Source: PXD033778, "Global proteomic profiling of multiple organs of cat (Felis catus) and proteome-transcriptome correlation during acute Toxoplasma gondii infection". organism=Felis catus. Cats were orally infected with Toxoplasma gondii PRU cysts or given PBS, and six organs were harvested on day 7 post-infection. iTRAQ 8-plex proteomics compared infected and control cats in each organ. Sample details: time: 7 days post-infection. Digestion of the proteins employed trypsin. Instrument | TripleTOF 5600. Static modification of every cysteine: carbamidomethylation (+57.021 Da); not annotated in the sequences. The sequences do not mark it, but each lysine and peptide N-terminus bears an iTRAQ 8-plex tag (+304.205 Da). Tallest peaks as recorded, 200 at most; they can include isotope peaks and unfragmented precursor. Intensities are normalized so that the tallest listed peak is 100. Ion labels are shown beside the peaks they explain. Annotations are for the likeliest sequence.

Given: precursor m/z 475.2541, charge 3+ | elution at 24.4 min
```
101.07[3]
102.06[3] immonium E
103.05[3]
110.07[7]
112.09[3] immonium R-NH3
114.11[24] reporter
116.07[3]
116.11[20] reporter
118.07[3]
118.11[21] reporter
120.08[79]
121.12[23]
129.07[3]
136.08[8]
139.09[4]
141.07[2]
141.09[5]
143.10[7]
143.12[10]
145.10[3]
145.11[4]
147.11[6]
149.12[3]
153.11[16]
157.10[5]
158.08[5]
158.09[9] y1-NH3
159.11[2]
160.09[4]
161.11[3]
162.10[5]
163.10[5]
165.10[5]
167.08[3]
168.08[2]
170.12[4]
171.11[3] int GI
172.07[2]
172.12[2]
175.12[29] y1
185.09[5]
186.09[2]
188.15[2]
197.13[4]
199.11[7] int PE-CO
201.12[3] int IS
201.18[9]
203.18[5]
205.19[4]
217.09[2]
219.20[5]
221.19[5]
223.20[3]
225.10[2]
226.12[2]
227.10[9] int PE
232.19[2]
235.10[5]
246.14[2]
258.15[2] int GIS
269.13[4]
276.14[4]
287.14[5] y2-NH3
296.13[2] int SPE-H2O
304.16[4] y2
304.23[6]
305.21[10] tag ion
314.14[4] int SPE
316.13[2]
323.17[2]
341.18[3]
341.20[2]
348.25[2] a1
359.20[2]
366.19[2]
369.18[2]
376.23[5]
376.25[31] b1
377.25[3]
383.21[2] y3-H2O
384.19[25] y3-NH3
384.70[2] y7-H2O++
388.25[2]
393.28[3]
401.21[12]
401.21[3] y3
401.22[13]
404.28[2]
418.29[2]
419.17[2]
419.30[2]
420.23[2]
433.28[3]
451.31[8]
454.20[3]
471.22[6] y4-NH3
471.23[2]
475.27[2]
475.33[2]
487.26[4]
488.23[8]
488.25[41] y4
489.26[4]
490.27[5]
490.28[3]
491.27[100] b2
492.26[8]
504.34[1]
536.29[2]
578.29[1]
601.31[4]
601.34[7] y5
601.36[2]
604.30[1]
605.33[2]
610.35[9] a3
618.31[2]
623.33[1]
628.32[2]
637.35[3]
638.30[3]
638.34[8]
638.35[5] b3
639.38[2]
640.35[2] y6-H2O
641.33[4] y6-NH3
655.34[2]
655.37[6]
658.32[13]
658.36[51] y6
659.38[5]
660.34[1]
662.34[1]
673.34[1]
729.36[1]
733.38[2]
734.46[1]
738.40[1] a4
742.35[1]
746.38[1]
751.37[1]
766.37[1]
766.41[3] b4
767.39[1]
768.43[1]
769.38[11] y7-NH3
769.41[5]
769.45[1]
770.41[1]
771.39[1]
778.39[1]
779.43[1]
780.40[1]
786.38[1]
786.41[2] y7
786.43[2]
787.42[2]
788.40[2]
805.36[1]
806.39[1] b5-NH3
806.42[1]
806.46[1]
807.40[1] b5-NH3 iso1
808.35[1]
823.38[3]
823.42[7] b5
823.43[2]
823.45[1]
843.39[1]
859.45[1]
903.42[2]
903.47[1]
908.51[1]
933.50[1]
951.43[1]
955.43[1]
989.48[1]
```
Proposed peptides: {"ADFQGISPER": "99%"}
Mods: only the fixed ones
Elemental formula: C55[13C]7H98N17[15N]O20
Calculated mass: 1422.7410 Da
Precursor error: -0.4 ppm
Intensity explained: 47%
Bond coverage: 9 of 9
Measured neutral mass: 1422.740 Da
Order not shown by the fragments: none